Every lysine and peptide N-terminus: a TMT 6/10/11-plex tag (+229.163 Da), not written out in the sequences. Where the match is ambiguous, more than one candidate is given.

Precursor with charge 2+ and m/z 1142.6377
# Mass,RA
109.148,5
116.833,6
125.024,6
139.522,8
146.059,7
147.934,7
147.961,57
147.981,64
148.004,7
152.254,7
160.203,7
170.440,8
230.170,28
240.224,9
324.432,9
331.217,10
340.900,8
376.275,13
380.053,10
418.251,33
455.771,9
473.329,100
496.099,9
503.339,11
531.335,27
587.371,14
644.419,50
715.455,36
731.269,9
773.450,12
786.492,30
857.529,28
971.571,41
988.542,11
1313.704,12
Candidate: TSILAAANPVESQWNPK, secure
Calculated monoisotopic mass: 2283.2629 Da; Precursor error: -0.9 ppm; Backbone bonds with an ion: 13 of 16; Observed mass: 2283.261 Da
Annotation: tag ion (230.170) | b1 (331.217) | y1 (376.275) | b2 (418.251) | y2 (473.329) | a3 (503.339) | b3 (531.335) | y3 (587.371) | b4 (644.419) | b5 (715.455) | y4 (773.450) | b6 (786.492) | b7 (857.529) | b8 (971.571) | y6 (988.542) | y9 (1313.704)

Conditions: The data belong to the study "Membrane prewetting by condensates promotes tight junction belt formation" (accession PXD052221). Source species: Canis lupus familiaris. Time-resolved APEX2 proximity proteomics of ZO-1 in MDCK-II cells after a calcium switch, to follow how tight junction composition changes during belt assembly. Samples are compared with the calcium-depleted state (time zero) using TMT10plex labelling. Sample details: strain: MDCK-II. Proteolysis was carried out with trypsin. MS used: Orbitrap Fusion Lumos.